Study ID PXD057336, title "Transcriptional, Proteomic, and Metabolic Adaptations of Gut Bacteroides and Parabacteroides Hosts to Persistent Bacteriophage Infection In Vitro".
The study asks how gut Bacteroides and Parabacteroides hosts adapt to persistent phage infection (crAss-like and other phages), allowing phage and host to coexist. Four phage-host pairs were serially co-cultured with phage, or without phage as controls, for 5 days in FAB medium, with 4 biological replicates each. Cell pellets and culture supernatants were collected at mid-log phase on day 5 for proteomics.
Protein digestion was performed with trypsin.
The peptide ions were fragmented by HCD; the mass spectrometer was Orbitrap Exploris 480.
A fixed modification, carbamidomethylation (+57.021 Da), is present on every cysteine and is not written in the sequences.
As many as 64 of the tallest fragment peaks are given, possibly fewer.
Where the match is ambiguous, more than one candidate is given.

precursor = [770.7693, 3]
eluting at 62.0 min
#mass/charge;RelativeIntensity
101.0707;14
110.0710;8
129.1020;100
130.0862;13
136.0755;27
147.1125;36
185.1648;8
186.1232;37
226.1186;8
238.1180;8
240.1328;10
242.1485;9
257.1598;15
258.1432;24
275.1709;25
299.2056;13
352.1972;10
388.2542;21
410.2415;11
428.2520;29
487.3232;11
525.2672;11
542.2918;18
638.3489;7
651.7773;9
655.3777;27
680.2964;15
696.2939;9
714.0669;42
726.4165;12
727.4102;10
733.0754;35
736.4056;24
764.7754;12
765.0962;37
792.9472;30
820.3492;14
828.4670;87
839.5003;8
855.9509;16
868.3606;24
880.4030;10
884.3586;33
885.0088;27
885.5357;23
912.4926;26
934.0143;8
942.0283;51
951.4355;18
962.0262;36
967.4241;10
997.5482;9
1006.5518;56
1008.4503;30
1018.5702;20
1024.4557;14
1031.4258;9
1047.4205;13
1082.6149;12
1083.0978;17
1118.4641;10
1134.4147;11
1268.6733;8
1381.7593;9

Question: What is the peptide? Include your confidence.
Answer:
  LGKENIALCGSSNRPIIVLQK (near certain, 99%)

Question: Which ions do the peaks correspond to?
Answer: imm(Q) = 101.0707; y1-H2O+ = 129.1020; y1-NH3+ = 130.0862; y1+ = 147.1125; internal-GK = 186.1232; internal-LQ = 242.1485; y2-H2O+ = 257.1598; y2-NH3+ = 258.1432; y2+ = 275.1709; b3+ = 299.2056; y3+ = 388.2542; b4-H2O+ = 410.2415; b4+ = 428.2520; y4+ = 487.3232; b5-NH3+ = 525.2672; b5+ = 542.2918; b6-NH3+ = 638.3489; b6+ = 655.3777; y19+++ = 714.0669; b7+ = 726.4165; y20+++ = 733.0754; y13++ = 736.4056; parent-NH3+++ = 765.0962; y14++ = 792.9472; y15++ = 828.4670; b8+ = 839.5003; b16++ = 855.9509; y16++ = 885.0088; b17++ = 912.4926; y17++ = 942.0283; b18++ = 962.0262; y18-H2O++ = 997.5482; y18++ = 1006.5518; b19++ = 1018.5702
Probable second peptide in the scan: TLHPDNMAAGPASYGM(+15.99)TDTMGR [z=3] - b3+ = 352.1972; b8+ = 880.4030; y8+ = 884.3586; b9+ = 951.4355; b10+ = 1008.4503; y9+ = 1047.4205